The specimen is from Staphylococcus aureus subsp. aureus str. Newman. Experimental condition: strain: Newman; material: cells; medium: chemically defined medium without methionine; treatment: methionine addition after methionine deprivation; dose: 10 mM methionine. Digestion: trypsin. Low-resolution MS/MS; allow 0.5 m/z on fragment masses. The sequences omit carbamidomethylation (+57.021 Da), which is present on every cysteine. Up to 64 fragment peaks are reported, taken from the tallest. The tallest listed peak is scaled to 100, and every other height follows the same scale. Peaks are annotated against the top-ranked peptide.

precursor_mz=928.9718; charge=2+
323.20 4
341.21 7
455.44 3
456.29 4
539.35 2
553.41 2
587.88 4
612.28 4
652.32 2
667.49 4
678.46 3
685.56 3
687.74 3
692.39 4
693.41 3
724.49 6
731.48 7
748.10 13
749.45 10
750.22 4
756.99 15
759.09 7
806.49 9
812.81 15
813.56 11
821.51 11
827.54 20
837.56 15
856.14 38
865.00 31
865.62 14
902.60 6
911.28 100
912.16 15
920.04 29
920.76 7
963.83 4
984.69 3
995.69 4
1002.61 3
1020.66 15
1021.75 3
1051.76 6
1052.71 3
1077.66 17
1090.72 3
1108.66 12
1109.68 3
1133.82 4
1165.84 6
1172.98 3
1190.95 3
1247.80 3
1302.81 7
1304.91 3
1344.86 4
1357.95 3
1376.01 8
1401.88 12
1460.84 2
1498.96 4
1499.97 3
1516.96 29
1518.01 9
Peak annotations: nothing assigned
Candidates: unidentified
Precursor neutral mass: 1855.929 Da